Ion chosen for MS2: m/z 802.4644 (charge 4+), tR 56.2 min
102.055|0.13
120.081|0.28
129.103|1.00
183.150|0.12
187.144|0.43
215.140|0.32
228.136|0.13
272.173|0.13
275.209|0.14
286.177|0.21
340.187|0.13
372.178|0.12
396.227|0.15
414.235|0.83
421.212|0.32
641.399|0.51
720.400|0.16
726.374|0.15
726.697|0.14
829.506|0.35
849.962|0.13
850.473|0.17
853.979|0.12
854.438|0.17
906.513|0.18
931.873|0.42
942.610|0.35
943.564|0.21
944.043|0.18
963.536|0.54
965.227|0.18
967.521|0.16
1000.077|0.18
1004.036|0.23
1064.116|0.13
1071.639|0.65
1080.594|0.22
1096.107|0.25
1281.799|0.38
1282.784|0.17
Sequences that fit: {"GEKVPEDVLLKIFETLNPLEIAEQILKK": "90%"}
Modifications: none
Calculated mass: 3205.8214 Da
Precursor error: +2.2 ppm
Source protein: Ribosome maturation protein SDO1 (MMP0250, Q6M0M0)
Protein positions: 55-82
Organism: Methanococcus maripaludis
Stretches of unproven order: G1-V4, P5-V8, I12-T15, P18-L19, A22-L26
Ions assigned:
102.055|0.13 (immonium E)
120.081|0.28 (immonium F)
129.103|1.00 (y1-H2O+)
183.150|0.12 (unknown)
187.144|0.43 (int. TL-CO)
215.140|0.32 (int. TL)
228.136|0.13 (int. LN)
272.173|0.13 (unknown)
275.209|0.14 (y2+)
286.177|0.21 (unknown)
340.187|0.13 (int. PLE)
372.178|0.12 (unknown)
396.227|0.15 (b4-H2O+)
414.235|0.83 (b4+)
421.212|0.32 (unknown)
641.399|0.51 (y11++)
720.400|0.16 (unknown)
726.374|0.15 (unknown)
726.697|0.14 (unknown)
829.506|0.35 (y7+)
849.962|0.13 (b15++)
850.473|0.17 (unknown)
853.979|0.12 (unknown)
854.438|0.17 (b8+)
906.513|0.18 (b16++)
931.873|0.42 (y24+++)
942.610|0.35 (y8+)
943.564|0.21 (unknown)
944.043|0.18 (unknown)
963.536|0.54 (b17++)
965.227|0.18 (unknown)
967.521|0.16 (b9+)
1000.077|0.18 (y17++)
1004.036|0.23 (unknown)
1064.116|0.13 (y18++)
1071.639|0.65 (y9+)
1080.594|0.22 (b10+)
1096.107|0.25 (unknown)
1281.799|0.38 (y11+)
1282.784|0.17 (unknown)

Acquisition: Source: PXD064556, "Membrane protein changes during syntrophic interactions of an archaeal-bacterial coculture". The study covers Nitratidesulfovibrio vulgaris str. Hildenborough and Methanococcus maripaludis S2. Conditions of this sample: treatment: monoculture; material: whole cells; medium: CCMA medium, anaerobic, 37 °C; time: stationary phase. The enzyme used for digestion was trypsin. The measurements used Orbitrap Exploris 480 as the mass spectrometer and HCD for fragmentation.